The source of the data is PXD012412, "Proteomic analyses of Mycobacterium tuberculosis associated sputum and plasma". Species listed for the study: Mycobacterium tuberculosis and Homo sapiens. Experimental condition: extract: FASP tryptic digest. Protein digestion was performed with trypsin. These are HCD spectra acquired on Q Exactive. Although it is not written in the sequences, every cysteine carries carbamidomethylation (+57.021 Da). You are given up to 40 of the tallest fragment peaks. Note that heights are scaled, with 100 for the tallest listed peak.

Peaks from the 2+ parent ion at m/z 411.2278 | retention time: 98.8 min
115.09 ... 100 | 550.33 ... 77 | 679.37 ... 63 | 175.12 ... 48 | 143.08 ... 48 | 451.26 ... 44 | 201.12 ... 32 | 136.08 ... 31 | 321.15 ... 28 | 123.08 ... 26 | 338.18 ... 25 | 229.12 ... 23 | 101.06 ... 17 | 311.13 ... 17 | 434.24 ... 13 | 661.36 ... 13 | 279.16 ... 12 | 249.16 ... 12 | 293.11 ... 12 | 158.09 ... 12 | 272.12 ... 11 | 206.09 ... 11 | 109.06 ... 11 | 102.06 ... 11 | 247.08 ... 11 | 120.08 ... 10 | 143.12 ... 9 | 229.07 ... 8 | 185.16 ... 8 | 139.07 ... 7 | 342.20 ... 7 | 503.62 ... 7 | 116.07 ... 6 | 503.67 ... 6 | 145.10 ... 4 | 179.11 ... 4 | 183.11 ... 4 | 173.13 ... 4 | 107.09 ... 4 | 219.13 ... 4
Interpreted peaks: 550.33: y5+ | 679.37: y6+ +E | 143.08: b1+ +[+43.0058]-V | 272.12: b2+ +E | 661.36: y6-H2O+ | 115.09: a1+ | 102.06: immonium E | 120.08: immonium F
Top candidate: [+43.0058]-VEAFKGK, probability 70%
Observed mass: 820.441 Da